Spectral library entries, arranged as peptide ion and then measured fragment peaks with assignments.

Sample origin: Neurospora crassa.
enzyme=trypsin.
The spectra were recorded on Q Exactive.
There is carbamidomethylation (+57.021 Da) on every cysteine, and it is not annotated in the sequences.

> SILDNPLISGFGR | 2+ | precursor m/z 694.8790
101.07 5
102.06 4
104.05 4
104.11 3
110.07 23
112.09 3 imm R-NH3
115.09 4
116.07 5
120.08 46 imm F
128.11 4
129.07 3
129.10 28
130.07 5
130.09 9
136.08 41
143.12 3
147.11 12
155.08 4
157.06 3
157.13 3
158.09 5 y1-NH3
159.09 8
169.13 7
171.11 3
173.13 100 a2
175.12 19 y1
182.13 3
183.11 7 b2-H2O
183.15 14 internal PL-CO
184.07 16
185.17 7
186.12 4
187.14 5
197.13 6
199.11 3
199.18 5 internal IL-CO
200.14 4
201.11 2
201.12 56 b2
211.15 13 internal PL
212.10 5 internal NP
213.09 3
213.16 7
215.12 3 y2-NH3
215.14 5
221.13 4
223.11 2
226.12 4
227.10 4
227.18 2 internal IL
228.13 4
229.12 9 internal LD
230.08 4 internal DN
232.14 7 y2
233.16 3
243.13 3
245.13 3
249.16 8
252.13 3
253.12 3
258.14 2 internal ISG
288.14 3
293.15 6
296.20 3 b3-H2O
298.14 3
299.10 3
314.21 4 b3
324.23 3 internal PLI
325.19 6 internal NPL
340.15 3
342.20 2 internal ILD
343.16 9 internal LDN
343.23 6
346.18 3
360.15 3
385.17 3
423.75 4 y8++
429.23 5 b4
436.23 14 y4
440.21 5 internal LDNP
498.25 4
506.24 3 y5-NH3
523.26 42 y5
526.25 3 b5-NH3
536.27 3
616.32 3
636.35 26 y6
667.42 4
749.43 13 y7
784.85 4
828.47 3 y8-H2O
829.46 4 y8-NH3
846.49 78 y8
943.50 3 y9-NH3
960.53 23 y9
982.48 2
1053.50 3
1075.56 21 y10
1086.52 3
1188.64 12 y11
Conf.: 99%

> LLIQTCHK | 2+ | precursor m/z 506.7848
101.07 12 imm Q
105.07 2
110.07 32 imm H
115.09 7
120.08 2
127.09 3
129.10 51 y1-H2O
130.09 16 y1-NH3
131.12 13
132.08 8
136.08 39
141.10 7
143.12 6
147.11 23 y1
155.08 8
156.08 9
158.09 7
159.09 3
169.10 8
171.11 7
175.12 24
181.06 6
183.15 3
185.09 3
185.16 7
187.09 21
187.15 6
193.10 2
199.18 100 a2
201.12 12
204.14 3
212.10 12
215.14 3
216.10 8
225.12 7
226.12 6
227.18 49 b2
230.11 3
230.13 10
230.15 3
240.13 7
242.15 11
244.17 3
254.15 6
255.15 12
258.12 7
266.16 15 y2-H2O
270.14 2
271.18 6
272.17 7
275.21 11
279.13 25
283.18 3
284.17 22 y2
298.10 6
305.18 3
311.17 4
328.64 6 y5-NH3++
373.26 3
376.18 7
379.21 19
399.15 7 internal TCH
426.19 3 y3-H2O
441.74 3
444.20 17 y3
447.26 3
457.25 8
458.27 3
471.27 3
482.18 2
483.22 12
488.29 7
528.29 12
529.35 5
530.30 3
545.25 28 y4
597.33 3
600.35 4
614.27 3
614.36 43
629.32 5
638.27 8
640.29 7
640.38 2
641.38 3
655.30 18 y5-H2O
656.28 26 y5-NH3
657.40 12
658.29 8
660.37 14
672.39 3
673.31 19 y5
725.40 3
757.42 28
768.39 8 y6-H2O
772.43 14
786.39 41 y6
883.45 7
899.48 3 y7
900.49 4
Conf.: 99%

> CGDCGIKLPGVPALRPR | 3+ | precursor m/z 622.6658
102.06 3
110.07 26
120.08 21
127.05 11
129.10 69
133.04 22 a1
136.08 27
141.10 5 internal PA-CO
145.10 3
147.11 5
155.08 24 internal PG
165.06 5
169.10 5 internal PA
171.15 13
175.12 18 y1
182.08 34
183.15 4
186.12 5
187.11 4
190.07 10 a2
199.18 5
201.12 3
204.13 16
215.10 5
218.06 24 b2
226.12 3
226.15 4
244.09 4
253.12 13
254.15 16 internal PGV
262.12 4
262.15 18
270.15 4
272.17 10 y2
273.14 4
284.10 4
301.13 18
303.15 3
303.20 4
320.12 10
331.14 12 internal CGI
333.09 40 b3
339.24 4 internal KLP
346.71 11 y6-NH3++
350.11 9
355.23 52 y6++
355.27 4 internal IKL
366.18 4
391.20 5
394.28 3
397.21 3
400.20 5
412.22 3
438.28 3 internal PALR
442.11 5
473.29 4 y9-NH3++
481.80 100 y9++
482.23 4
505.22 4
511.98 5 y14+++
525.31 4
533.11 4
538.34 29 y10++
550.14 13 b5
553.34 15
554.35 3
595.37 4 y5-NH3
602.39 24 y11++
612.39 8 y5
616.99 4 prec-NH3+++
635.23 9 a6
649.42 4
658.93 4 y12++
662.32 5
663.22 4 b6
667.42 3
672.35 23
687.44 16 y13++
691.43 3
692.42 31 y6-NH3
709.45 62 y6
739.40 4
751.37 4
756.42 4
767.45 12 y14++
768.38 4
773.31 3 b7-H2O
775.41 5
806.48 9
813.44 14
824.96 4 y15++
874.41 3
881.47 4
886.39 4 b8-H2O
904.40 4 b8
945.57 15 y9-NH3
962.59 30 y9
963.58 9
1044.56 5
1074.55 3
Conf.: 99%